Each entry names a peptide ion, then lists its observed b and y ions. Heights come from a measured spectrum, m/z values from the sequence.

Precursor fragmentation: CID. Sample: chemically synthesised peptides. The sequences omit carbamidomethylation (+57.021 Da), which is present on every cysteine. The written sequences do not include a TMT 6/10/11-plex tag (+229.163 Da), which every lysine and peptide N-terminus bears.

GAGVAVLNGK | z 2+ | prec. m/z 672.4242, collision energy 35
287.192 13 b1
358.229 19 b2
376.276 29 y1
380.250 2 y5++
415.250 28 b3
433.297 38 y2
493.813 3 y8++
514.319 73 b4
529.332 8 y9++
547.340 67 y3
585.356 87 b5
660.424 95 y4
684.424 66 b6
759.493 52 y5
797.508 49 b7
830.530 100 y6
911.551 35 b8
929.598 13 y7
968.573 14 b9
986.620 52 y8
1057.657 14 y9

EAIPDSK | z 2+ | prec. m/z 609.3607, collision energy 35
338.197 1 y4++
359.213 14 b1
376.276 7 y1
430.250 37 b2
463.308 100 y2
543.334 87 b3
578.335 14 y3
640.387 1 b4
675.387 94 y4
755.414 64 b5
788.472 10 y5
842.446 2 b6
859.509 14 y6

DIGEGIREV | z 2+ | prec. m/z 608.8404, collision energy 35
247.129 4 y2
287.171 7 y5++
345.197 79 b1
403.230 8 y3
436.745 3 y8++
458.281 27 b2
485.780 90 b7++
515.303 21 b3
516.314 12 y4
550.301 86 b8++
573.336 100 y5
644.345 96 b4
701.367 43 b5
702.378 18 y6
759.400 36 y7
814.451 45 b6
872.484 92 y8
970.552 35 b7

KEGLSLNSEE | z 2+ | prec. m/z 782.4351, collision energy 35
478.178 7 y4
487.308 27 b5++
543.850 15 b6++
587.428 14 b1
591.262 6 y5
600.871 83 b7++
644.387 44 b8++
708.909 100 b9++
716.471 17 b2
848.400 2 y8
886.576 16 b4
973.608 11 b5
977.442 2 y9
1086.692 8 b6
1200.735 4 b7
1287.767 2 b8

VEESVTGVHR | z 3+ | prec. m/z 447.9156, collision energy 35
156.593 1 y2++
175.119 8 y1
206.127 3 y3++
234.638 10 y4++
285.161 54 y5++
312.178 15 y2
329.239 21 b1
334.696 12 y6++
378.212 26 y7++
411.246 34 y3
442.733 24 y8++
458.281 8 b2
468.268 65 y4
507.254 3 y9++
569.315 100 y5
584.314 19 b9++
587.324 14 b3
668.384 3 y6
674.356 45 b4
755.416 5 y7
773.424 34 b5
874.472 3 b6

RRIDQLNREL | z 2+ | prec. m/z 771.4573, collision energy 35
386.271 7 b1
417.246 7 y3
500.775 3 y8++
531.289 5 y4
542.372 13 b2
563.338 3 b7++
578.825 5 y9++
641.389 95 b8++
644.373 5 y5
655.456 8 b3
705.910 100 b9++
887.458 7 y7
898.542 2 b5
1000.542 5 y8
1125.669 5 b7
1156.643 3 y9

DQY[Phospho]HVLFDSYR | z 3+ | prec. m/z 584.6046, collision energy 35
175.119 1 y1
338.182 1 y2
345.197 7 b1
425.214 24 y3
427.176 100 b4++
473.256 4 b2
476.710 60 b5++
518.764 10 y8++
533.252 23 b6++
540.241 13 y4
606.786 5 b7++
664.300 16 b8++
687.310 45 y5
704.308 3 y10++
707.816 2 b9++
716.285 11 b3
789.347 2 b10++
800.394 73 y6
853.344 15 b4
899.462 18 y7
952.413 1 b5

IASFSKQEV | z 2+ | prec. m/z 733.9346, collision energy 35
343.254 28 b1
414.291 19 b2
501.323 13 b3
546.845 19 b6++
610.874 31 b7++
648.392 11 b4
675.395 100 b8++
819.477 21 y5
966.546 18 y6
1053.578 33 y7
1092.682 2 b6
1124.615 61 y8
1220.740 2 b7

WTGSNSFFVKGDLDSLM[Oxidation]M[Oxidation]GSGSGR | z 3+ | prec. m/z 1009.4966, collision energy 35
806.948 30 b10++
835.459 10 b11++
886.429 20 y15++
892.972 100 b12++
949.514 10 b13++
1014.434 10 y10
1242.545 30 y12
1255.631 20 b9
1306.120 10 y23++

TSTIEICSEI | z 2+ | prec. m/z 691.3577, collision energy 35
261.145 6 y2
331.218 4 b1
348.177 6 y3
418.250 3 b2
508.207 31 y4
519.298 7 b3
621.291 71 y5
632.382 47 b4
750.334 38 y6
761.424 100 b5
863.418 6 y7
874.508 67 b6
1034.539 24 b7
1121.571 17 b8
1250.614 3 b9

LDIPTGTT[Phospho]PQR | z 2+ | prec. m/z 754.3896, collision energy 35
303.178 1 y2
343.254 9 b1
400.230 100 y3
458.281 83 b2
525.753 3 y9++
571.365 45 b3
581.244 2 y4
583.266 5 y10++
668.418 3 b4
682.292 4 y5
739.313 11 y6
769.466 5 b5
826.487 4 b6
840.361 8 y7
927.535 6 b7
937.414 22 y8
1050.498 24 y9
1108.549 2 b8
1165.525 6 y10
1333.660 9 b10